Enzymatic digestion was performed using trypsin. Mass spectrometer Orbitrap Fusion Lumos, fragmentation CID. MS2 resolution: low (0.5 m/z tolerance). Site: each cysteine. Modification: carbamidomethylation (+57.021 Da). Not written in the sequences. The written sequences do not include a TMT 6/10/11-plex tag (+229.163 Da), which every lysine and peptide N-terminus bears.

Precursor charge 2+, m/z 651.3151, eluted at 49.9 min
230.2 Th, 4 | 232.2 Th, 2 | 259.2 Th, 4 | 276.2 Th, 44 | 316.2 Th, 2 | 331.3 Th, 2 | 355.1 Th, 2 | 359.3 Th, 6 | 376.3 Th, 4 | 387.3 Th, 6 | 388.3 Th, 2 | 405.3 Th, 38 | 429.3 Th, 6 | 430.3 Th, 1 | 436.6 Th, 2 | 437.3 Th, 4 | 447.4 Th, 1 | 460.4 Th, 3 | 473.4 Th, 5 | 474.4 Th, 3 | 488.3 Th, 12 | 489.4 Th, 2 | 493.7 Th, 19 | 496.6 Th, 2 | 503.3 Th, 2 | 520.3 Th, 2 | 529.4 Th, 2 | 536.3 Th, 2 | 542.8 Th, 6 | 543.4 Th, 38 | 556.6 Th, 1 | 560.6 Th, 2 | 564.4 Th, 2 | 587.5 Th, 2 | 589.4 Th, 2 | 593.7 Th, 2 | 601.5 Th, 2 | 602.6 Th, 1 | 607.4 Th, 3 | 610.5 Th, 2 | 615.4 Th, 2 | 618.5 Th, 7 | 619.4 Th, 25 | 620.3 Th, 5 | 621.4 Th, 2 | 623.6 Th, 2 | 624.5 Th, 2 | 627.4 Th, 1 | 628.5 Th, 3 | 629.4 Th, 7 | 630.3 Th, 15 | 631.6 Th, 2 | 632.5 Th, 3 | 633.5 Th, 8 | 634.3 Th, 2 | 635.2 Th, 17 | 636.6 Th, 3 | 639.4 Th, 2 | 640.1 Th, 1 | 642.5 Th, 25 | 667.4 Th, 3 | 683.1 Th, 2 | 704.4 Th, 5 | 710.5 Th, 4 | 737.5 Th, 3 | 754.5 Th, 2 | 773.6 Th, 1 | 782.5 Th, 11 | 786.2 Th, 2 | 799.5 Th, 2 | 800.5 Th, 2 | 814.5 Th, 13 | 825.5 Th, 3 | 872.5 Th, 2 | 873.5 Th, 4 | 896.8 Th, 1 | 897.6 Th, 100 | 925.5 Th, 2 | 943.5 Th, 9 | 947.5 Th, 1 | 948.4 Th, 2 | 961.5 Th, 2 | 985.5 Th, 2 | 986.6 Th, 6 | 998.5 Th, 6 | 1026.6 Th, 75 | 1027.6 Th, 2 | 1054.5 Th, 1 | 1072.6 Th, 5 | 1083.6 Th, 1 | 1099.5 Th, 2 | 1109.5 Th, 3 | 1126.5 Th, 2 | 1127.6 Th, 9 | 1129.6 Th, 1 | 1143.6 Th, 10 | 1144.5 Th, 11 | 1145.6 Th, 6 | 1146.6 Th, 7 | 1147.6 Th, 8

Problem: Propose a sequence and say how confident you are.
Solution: EEFFDETR [99%]

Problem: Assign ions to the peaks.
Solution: 259.2 -> y2-NH3 | 276.2 -> y2 | 331.3 -> a1 | 359.3 -> b1 | 387.3 -> y3-H2O | 405.3 -> y3 | 460.4 -> a2 | 488.3 -> b2 | 489.4 -> b2 M+1 | 607.4 -> a3 | 635.2 -> b3 | 642.5 -> parent-H2O 2+ | 667.4 -> y5 | 754.5 -> a4 | 782.5 -> b4 | 814.5 -> y6 | 897.6 -> b5 | 943.5 -> y7 | 998.5 -> a6 | 1026.6 -> b6 | 1027.6 -> b6 M+1 | 1109.5 -> b7-H2O | 1127.6 -> b7

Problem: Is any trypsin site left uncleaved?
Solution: It has none.

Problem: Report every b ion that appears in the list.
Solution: b1, b2, b3, b4, b5, b6 and b7.

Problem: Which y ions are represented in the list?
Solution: y2, y3, y5, y6 and y7.

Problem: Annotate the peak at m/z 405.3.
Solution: The peak at m/z 405.3 is the ion y3, which here means the last 3 residues (ETR), charge 1+.